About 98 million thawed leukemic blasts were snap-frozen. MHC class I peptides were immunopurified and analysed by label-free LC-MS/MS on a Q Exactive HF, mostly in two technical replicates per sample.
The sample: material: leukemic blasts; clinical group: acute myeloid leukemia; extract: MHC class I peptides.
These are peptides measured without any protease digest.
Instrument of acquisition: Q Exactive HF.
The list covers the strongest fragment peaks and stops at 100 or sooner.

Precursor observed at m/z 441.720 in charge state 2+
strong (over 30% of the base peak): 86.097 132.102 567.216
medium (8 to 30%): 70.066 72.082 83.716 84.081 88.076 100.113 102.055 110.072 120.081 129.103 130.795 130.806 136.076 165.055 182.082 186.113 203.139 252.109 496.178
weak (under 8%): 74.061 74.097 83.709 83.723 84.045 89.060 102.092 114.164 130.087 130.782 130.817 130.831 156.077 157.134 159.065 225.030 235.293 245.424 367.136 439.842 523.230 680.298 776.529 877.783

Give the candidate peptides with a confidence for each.
NHDEAIAL (almost certain, 99%)

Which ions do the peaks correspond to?
84.045 -> immonium E-H2O; 86.097 -> immonium L/I; 102.055 -> immonium E; 110.072 -> immonium H; 132.102 -> y1; 203.139 -> y2; 252.109 -> b2; 367.136 -> b3; 496.178 -> b4; 567.216 -> b5; 680.298 -> b6